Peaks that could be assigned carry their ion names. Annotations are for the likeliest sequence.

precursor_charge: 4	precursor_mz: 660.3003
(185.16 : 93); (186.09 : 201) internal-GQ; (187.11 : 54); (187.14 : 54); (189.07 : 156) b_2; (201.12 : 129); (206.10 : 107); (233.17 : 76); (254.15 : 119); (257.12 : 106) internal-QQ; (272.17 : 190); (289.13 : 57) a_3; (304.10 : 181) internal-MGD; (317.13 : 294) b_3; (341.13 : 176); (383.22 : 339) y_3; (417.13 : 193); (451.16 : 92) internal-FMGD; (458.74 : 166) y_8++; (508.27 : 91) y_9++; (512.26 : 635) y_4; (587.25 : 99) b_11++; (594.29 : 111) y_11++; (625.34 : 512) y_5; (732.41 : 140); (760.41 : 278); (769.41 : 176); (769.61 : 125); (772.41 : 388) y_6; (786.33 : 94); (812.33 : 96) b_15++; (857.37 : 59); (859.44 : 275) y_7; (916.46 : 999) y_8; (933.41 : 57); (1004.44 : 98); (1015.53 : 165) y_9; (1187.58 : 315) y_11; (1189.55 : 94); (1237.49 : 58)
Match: MGQAGGMHFQQFMGDVGSFIEAHR, 0.90
Modifications: none
Calculated mass: 2637.1675 Da
Cleavages seen: 11 of 23
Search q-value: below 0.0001
Protein match: Acyl-CoA dehydrogenase (MXAN_4671, Q1D3D6)
Observed mass: 2637.172 Da

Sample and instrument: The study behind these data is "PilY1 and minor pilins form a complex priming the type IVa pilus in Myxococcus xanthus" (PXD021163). The biological source of the sample is Myxococcus xanthus DK 1622. For digestion, trypsin was used. Instrument of acquisition: Q Exactive.